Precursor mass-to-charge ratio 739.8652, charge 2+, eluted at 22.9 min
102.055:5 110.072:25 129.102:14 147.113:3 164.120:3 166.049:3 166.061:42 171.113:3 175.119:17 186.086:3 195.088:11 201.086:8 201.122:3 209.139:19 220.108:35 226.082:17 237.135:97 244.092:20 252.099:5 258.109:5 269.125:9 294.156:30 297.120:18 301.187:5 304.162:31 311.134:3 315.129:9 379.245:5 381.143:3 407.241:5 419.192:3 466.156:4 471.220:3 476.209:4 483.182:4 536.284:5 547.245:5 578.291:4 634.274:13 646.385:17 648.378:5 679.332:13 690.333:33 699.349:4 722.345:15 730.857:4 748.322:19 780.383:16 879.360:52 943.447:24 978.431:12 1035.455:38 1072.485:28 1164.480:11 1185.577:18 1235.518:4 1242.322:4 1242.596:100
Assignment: VHGLEYTTAASSSR
Posterior probability: 99%
Chemical formula: C62H99N19O23
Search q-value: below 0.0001
Species: Myxococcus xanthus
Residues whose order the peaks leave open: A9-S13
Labelled peaks: 175.119 = y1 +R | 578.291 = y6 | 679.332 = y7 +T | 780.383 = y8 +T | 943.447 = y9 +Y | 1072.485 = y10 +E | 1185.577 = y11 +L | 1242.596 = y12 +G | 690.333 = y13++ +H | 237.135 = b2 +VH | 294.156 = b3 +G | 407.241 = b4 +L | 536.284 = b5 +E | 699.349 = b6 +Y | 419.192 = y4-NH3 | 209.139 = a2 | 379.245 = a4 | 730.857 = parent-H2O++ | 171.113 = internal GL | 195.088 = internal HG | 102.055 = imm. E | 110.072 = imm. H
Looks chimeric with: ENAEGVMNSAGDER, 2+, precursor 739.81. Ions: 244.092 = b2 | 304.162 = y2 | 315.129 = b3 | 476.209 = y4 | 547.245 = y5 | 748.322 = y7 | 879.360 = y8 | 978.431 = y9 | 1035.455 = y10

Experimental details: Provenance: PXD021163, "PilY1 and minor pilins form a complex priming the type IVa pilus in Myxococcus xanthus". Taxon: Myxococcus xanthus DK 1622. Sample conditions: strain: DK1622 derivative. Enzymatic digestion was performed using trypsin. What were the spectra measured on? Q Exactive.